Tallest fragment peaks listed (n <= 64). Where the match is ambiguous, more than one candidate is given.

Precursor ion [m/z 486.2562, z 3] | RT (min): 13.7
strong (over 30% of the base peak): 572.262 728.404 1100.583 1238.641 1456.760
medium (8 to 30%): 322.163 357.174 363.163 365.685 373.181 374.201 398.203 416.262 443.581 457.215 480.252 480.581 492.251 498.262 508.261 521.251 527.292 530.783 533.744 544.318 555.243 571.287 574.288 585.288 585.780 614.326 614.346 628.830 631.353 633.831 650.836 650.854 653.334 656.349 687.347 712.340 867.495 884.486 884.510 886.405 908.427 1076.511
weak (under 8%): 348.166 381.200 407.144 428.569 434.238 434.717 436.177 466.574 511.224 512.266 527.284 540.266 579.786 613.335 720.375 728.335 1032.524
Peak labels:
ion	m/z
y3	416.262
y4	544.318
y5	631.353
y6	728.404
y7	884.510
y9	1100.583
b9(2+)	521.251
b10(2+)	585.288
y4-17	527.292
y5-18	613.335
y5-17	614.326
y7-17(2+)	434.238
b6-17	712.340
parent-18(3+)	480.252
parent-17(3+)	480.581
parent	1456.760
int RTD	373.181
Hits:
1. EARTDRPSQQLR - 99%
Molecular formula: C58H101N23O21
Mass error: -5.1 ppm
Cleavages seen: 7 of 11
Protein: Beta-galactosidase (lacZ, P00722)
Location: 42-53
Taxon: Escherichia coli
Precursor neutral mass: 1455.747 Da

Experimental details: The study covers Saccharomyces cerevisiae and Escherichia coli str. K-12 substr. W3110. Sample details: extract: newly synthesised protein eluate (amino acid-blocked streptavidin beads). The proteins underwent trypsin digestion. Instrument | Bruker Daltonics timsTOF series.